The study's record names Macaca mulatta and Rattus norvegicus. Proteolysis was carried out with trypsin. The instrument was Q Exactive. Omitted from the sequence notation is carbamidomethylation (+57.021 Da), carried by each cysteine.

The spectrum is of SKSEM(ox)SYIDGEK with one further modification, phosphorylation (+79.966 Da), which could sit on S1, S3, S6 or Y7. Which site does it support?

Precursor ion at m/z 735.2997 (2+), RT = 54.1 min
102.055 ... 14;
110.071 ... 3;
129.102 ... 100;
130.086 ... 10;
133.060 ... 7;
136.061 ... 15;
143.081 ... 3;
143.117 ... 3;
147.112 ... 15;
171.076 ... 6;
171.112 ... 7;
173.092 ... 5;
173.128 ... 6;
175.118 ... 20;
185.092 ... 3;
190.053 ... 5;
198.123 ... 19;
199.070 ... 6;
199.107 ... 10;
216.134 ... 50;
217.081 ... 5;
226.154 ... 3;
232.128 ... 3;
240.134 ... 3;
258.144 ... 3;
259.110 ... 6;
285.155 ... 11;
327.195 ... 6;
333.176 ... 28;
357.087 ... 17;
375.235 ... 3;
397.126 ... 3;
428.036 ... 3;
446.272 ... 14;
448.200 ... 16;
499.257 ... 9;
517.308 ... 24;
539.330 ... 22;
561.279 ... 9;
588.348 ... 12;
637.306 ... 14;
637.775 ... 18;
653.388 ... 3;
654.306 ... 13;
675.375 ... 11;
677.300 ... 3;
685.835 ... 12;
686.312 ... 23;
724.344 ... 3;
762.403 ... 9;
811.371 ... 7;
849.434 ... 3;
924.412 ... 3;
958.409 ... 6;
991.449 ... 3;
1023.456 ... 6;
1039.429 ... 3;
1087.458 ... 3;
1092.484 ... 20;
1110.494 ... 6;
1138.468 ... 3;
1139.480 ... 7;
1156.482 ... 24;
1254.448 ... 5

The site that agrees with b2 at 216.134 and y10 at 1254.448 is S3 and not S1. With the modification on S3 there is a fit to y7 at 811.371, y8 at 958.409 and y9 at 1087.458; with it on S6 there is not. For y6 at 724.344, y7 at 811.371 and y8 at 958.409, S3 gives a match and placement on Y7 gives none. The modification is located at S3, i.e. SKS(ph)EM(ox)SYIDGEK.

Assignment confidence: 99%
Assignments: [(102.055, "imm. E"), (129.102, "y1-H2O"), (130.086, "y1-NH3"), (147.112, "y1"), (198.123, "b2-H2O"), (199.107, "b2-NH3"), (216.134, "b2"), (258.144, "y2-H2O"), (285.155, "b3-H3PO4"), (333.176, "y3"), (448.200, "y4"), (561.279, "y5"), (686.312, "precursor-H3PO4 2+"), (724.344, "y6"), (811.371, "y7"), (924.412, "b8-H3PO4"), (958.409, "y8"), (1023.456, "y9-CH4SO"), (1039.429, "b9-H3PO4"), (1087.458, "y9"), (1156.482, "y10-H3PO4"), (1254.448, "y10")]